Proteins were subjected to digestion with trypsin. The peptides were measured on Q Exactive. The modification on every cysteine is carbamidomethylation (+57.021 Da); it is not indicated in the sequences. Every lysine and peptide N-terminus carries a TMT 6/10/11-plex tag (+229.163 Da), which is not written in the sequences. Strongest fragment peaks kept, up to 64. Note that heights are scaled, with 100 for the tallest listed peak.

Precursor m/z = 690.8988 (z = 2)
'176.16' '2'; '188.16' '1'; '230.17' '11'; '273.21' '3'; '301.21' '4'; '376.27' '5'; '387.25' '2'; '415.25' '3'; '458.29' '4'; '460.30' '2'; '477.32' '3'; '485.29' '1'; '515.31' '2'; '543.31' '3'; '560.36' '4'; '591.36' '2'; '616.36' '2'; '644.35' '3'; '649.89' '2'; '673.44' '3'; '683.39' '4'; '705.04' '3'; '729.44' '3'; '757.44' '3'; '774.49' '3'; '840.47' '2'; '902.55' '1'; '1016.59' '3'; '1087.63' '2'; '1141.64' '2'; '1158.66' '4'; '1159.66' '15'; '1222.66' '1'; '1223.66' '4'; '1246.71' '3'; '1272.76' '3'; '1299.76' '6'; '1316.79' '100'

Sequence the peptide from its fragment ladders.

Charge 2+ and m/z 690.8988 put the neutral mass of the precursor at 1379.783 Da.

b series, reading in from the N-terminus, initial value a proton (1.007):
b1 301.21: +300.20 = A with the terminal +229.16
b2 415.25: +114.04 = N
b3 543.31: +128.06 = Q
b4 644.35: +101.04 = T
b5 757.44: +113.09 = L/I
What remains between the final b ion and the whole peptide (MH+, less water)? 605.34 = a gap (residues unknown)

Together the steps give ANQTL[605.34], with each open stretch written as its mass. L = Leu or Ile.

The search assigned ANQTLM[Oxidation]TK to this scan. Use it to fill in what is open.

605.34 Da is M[Oxidation]TK[TMT6plex], whose residues add up to 605.341.
Peptide mass: 1379.785 Da (calculated).

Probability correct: 99%
Matched peaks: 230.17 whole tag, 376.27 y1, 301.21 b1, 560.36 y3-CH4SO, 644.35 b4, 757.44 b5, 415.25 b2, 477.32 y2, 543.31 b3, 273.21 a1, 673.44 y4-CH4SO, 1016.59 y7-CH4SO, 729.44 a5, 774.49 y5-CH4SO, 387.25 a2, 840.47 b6-CH4SO, 460.30 y2-NH3, 616.36 a4, 515.31 a3, 902.55 y6-CH4SO